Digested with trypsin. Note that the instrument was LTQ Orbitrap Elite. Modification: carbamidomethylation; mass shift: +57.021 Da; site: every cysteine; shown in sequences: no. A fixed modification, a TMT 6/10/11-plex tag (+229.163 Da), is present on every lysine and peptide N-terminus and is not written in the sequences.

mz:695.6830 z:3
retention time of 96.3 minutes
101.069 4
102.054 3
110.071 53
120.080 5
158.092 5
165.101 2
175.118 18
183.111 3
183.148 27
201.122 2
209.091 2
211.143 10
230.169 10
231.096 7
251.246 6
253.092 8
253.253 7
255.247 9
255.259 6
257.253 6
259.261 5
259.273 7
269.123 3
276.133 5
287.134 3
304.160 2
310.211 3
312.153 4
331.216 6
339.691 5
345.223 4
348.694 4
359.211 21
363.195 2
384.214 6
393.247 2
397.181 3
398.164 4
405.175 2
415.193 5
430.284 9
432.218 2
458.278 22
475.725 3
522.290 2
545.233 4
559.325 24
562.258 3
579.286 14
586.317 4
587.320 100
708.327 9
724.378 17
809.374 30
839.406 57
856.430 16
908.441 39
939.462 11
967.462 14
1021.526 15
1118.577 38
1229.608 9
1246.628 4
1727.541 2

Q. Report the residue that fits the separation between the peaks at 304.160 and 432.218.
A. The spacing of 128.058 matches glutamine (Q), whose residue mass is 128.059.

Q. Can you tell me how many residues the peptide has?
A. The peptide is 15 residues long.

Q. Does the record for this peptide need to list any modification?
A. No, none.

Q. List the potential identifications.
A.
  EVEHDQPIVTEFQER, probability 99%

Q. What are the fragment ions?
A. imm(Q) at 101.069, imm(E) at 102.054, imm(H) at 110.071, imm(F) at 120.080, y1-NH3+ at 158.092, y1+ at 175.118, internal VT-H2O at 183.111, internal PI-CO at 183.148, internal VT at 201.122, internal PI at 211.143, tag ion at 230.169, internal TE at 231.096, internal HD at 253.092, internal FQ at 276.133, y2-NH3+ at 287.134, y2+ at 304.160, internal PIV at 310.211, a1+ at 331.216, b1+ at 359.211, internal EFQ at 405.175, y3-NH3+ at 415.193, a2+ at 430.284, y3+ at 432.218, b2+ at 458.278, b6-NH3++ at 475.725, a3+ at 559.325, y4-NH3+ at 562.258, y4+ at 579.286, b3+ at 587.320, y5+ at 708.327, b4+ at 724.378, y6+ at 809.374, b5+ at 839.406, y7+ at 908.441, a6+ at 939.462, b6+ at 967.462, y8+ at 1021.526, y9+ at 1118.577, y10-NH3+ at 1229.608, y10+ at 1246.628

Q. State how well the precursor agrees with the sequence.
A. The mass error is -5.1 ppm, as the calculated m/z is 695.6865.

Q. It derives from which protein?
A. Uncharacterized protein (MGAL_10B019303, A0A8B6C9C6), residues 252 to 266.

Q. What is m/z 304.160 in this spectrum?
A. Peak at m/z 304.160, assigned y2+: the last 2 residues (ER), charge 1+.